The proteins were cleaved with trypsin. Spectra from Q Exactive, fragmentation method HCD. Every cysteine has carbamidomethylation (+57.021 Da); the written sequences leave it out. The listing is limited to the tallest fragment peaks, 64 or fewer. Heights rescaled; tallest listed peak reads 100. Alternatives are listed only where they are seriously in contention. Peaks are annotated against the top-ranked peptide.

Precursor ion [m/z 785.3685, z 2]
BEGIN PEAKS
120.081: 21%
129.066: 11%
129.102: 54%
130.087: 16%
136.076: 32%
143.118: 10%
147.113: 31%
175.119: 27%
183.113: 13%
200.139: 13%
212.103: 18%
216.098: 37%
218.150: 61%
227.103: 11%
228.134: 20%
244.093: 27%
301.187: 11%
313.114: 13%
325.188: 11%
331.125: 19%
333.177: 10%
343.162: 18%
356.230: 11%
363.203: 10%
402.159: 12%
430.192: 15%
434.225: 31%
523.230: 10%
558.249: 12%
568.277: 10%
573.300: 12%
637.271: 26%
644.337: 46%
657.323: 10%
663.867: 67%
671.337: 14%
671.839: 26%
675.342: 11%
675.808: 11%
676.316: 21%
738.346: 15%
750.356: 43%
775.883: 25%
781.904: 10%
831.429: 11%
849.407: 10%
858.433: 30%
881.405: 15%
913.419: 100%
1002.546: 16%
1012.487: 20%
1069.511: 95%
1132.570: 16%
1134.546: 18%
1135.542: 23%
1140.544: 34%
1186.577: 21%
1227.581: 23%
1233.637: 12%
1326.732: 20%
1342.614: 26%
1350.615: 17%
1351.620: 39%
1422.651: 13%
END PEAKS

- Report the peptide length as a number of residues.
  Peptide length = 15 residues.

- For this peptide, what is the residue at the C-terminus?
  R, arginine.

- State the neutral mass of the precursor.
  The expression (m/z − 1.00728) × 2 evaluates to 1568.722 Da.

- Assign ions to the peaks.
  175.12: y1, 363.20: y3, 523.23: y4, 637.27: y5, 750.36: y6, 913.42: y7, 1012.49: y8, 1069.51: y9, 1140.54: y10, 1227.58: y11, 1342.61: y12, 129.07: b2, 228.13: b3, 343.16: b4, 430.19: b5, 558.25: b7, 657.32: b8, 200.14: a3, 216.10: int. SAG, 331.13: int. DSAG, 136.08: imm(Y)

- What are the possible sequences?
  GAVDSAGVYLNCSTR, 0.99